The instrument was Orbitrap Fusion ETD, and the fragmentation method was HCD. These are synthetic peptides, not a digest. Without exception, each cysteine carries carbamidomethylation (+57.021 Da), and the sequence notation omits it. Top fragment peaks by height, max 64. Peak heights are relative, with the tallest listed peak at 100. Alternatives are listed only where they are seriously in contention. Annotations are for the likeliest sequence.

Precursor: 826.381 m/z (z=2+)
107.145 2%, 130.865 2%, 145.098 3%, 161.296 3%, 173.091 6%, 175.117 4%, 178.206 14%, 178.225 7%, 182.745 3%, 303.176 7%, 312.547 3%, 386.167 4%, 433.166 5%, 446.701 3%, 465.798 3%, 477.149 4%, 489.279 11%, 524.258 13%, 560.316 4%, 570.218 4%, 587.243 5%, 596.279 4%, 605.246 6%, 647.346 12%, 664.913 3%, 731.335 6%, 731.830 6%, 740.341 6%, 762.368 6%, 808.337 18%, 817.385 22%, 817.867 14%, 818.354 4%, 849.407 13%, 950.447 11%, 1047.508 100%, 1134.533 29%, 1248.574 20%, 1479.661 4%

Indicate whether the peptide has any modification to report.
None.

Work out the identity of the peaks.
175.117 y1, 303.176 y2, 489.279 y4, 560.316 y5, 647.346 y6, 762.368 y7, 849.407 y8, 950.447 y9, 1047.508 y10, 524.258 y10(2+), 1134.533 y11, 1248.574 y12, 1479.661 y15, 740.341 y15(2+), 173.091 b2, 605.246 b7, 731.335 y15-18(2+), 731.830 y15-17(2+), 386.167 b5-18, 587.243 b7-18, 145.098 a2, 817.385 precursor-18(2+), 817.867 precursor-17(2+), 818.354 precursor-17(2+) iso1

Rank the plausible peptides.
TASGSNSPTSDSASVQR (firm)

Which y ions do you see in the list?
y1, y2, y4, y5, y6, y7, y8, y9, y10, y11, y12 and y15.

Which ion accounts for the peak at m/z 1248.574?
The ion y12 accounts for m/z 1248.574: the last 12 residues (NSPTSDSASVQR), charge 1+.